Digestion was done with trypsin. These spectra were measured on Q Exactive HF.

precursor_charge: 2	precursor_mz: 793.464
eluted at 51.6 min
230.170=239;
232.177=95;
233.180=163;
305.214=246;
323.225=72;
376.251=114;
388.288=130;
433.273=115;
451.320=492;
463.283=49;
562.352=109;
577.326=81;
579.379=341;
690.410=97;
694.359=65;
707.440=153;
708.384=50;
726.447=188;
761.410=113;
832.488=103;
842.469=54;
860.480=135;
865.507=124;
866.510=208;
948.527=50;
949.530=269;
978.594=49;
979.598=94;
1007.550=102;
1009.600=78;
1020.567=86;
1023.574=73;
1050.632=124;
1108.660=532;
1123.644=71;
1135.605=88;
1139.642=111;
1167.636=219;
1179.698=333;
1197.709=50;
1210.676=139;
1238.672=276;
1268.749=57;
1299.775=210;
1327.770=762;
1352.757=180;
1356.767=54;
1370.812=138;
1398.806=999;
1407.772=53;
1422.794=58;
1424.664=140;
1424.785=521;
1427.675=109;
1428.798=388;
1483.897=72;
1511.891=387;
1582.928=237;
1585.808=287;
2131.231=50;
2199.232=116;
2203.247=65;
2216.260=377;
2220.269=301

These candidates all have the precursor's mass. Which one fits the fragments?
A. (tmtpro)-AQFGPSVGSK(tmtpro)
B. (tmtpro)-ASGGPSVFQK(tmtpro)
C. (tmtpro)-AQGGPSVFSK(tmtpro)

Choice B, (tmtpro)-ASGGPSVFQK(tmtpro). Matching b and y ions: 4 for A, 13 for B and 4 for C.

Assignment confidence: 99%
What each peak is:
305.214,cleaved tag
376.251,b1+
451.320,y1+
463.283,b2+
562.352,y2-NH3+
577.326,b4+
579.379,y2+
726.447,y3+
761.410,b6+
832.488,a7+
842.469,b7-H2O+
860.480,b7+
1007.550,b8+
1009.600,y6+
1123.644,y8+
1135.605,b9+
1210.676,y9+